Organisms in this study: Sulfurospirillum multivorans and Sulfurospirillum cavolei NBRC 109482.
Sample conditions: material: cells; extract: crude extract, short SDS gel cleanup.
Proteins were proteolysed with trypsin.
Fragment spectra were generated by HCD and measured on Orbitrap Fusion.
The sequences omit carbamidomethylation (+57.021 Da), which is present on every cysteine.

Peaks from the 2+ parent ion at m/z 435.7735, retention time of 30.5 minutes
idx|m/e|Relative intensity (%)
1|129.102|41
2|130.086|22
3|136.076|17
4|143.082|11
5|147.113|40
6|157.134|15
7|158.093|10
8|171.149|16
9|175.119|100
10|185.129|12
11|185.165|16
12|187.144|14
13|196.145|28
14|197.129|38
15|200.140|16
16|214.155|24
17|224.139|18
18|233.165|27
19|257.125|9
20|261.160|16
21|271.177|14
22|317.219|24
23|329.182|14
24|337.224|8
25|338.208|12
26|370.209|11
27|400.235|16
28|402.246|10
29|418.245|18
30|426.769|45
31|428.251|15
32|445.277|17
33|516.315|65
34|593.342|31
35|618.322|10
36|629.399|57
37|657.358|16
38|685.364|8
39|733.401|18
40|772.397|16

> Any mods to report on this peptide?
Negative.

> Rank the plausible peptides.
1) QLLAQGIK (confidence 99%)

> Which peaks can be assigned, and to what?
516.315  y5+
629.399  y6+
426.769  precursor-H2O++
129.102  y1-H2O+
147.113  y1+
593.342  b6-H2O+
317.219  y3+
214.155  a2+
130.086  y1-NH3+
224.139  b2-H2O+
445.277  y4+
428.251  y4-NH3+
157.134  LA-CO internal
338.208  b3-NH3+
185.129  LA internal
370.209  LAQG internal
257.125  AQG internal
337.224  b3-H2O+

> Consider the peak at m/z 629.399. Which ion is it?
Ion y6+ is the peak at m/z 629.399: the last 6 residues (LAQGIK), charge 1+.

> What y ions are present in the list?
y1, y3, y4, y5 and y6.

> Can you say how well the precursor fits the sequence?
The mass error is -1.2 ppm, as the calculated m/z is 435.7740.